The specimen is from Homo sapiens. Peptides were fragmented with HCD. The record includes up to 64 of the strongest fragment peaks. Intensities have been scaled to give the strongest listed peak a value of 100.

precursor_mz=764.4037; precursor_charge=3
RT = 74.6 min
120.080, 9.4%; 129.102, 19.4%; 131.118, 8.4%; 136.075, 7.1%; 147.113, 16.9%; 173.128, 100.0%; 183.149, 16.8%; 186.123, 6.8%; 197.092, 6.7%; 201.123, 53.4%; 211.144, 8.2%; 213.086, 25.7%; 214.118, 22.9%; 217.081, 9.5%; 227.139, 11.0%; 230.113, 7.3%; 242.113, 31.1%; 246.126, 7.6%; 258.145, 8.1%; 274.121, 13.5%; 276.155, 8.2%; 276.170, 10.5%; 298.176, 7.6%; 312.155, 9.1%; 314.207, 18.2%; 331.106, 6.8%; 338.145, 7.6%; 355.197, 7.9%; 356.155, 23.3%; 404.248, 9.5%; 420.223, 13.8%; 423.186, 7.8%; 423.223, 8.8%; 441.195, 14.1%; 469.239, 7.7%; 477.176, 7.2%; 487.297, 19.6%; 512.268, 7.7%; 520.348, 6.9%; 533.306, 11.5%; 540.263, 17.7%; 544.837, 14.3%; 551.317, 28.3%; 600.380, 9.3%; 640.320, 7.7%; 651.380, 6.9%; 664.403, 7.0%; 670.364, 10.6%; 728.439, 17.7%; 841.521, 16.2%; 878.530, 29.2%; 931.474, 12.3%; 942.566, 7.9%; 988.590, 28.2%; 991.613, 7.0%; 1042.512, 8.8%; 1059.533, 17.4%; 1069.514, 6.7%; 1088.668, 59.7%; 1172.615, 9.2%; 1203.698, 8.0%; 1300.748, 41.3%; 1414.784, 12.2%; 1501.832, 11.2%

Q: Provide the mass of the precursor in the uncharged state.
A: 2290.189 Da, the result of (m/z minus 1.00728) times 3.

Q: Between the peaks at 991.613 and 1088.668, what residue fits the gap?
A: The peaks are 97.055 apart, matching proline (P) with residue mass 97.053.

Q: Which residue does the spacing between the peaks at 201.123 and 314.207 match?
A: The gap comes to 113.084. The residue that fits is leucine or isoleucine (L/I), residue mass 113.084.

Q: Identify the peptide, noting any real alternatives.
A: SILC(cam)STQSNPDPILTIFKEK
Estimated probability: 0.99

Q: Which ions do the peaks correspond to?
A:
147.113 y1
276.155 y2
404.248 y3
551.317 y4
664.403 y5
878.530 y7
991.613 y8
1088.668 y9
544.837 y9²⁺
1203.698 y10
1300.748 y11
1414.784 y12
1501.832 y13
201.123 b2
314.207 b3
129.102 y1-H2O
258.145 y2-H2O
533.306 y4-H2O
173.128 a2
183.149 int. PI-CO
211.144 int. PI
213.086 int. PD
230.113 int. TQ
246.126 int. LC(cam)-CO
274.121 int. LC(cam)
276.170 int. FK
423.223 int. PDPI
477.176 int. C(cam)STQ
120.080 imm. F

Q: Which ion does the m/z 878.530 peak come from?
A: What appears at m/z 878.530 is y7, namely the last 7 residues (LTIFKEK), charge 1+.

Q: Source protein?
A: Myelin-associated glycoprotein (MAG, P20916), residues 344 to 363.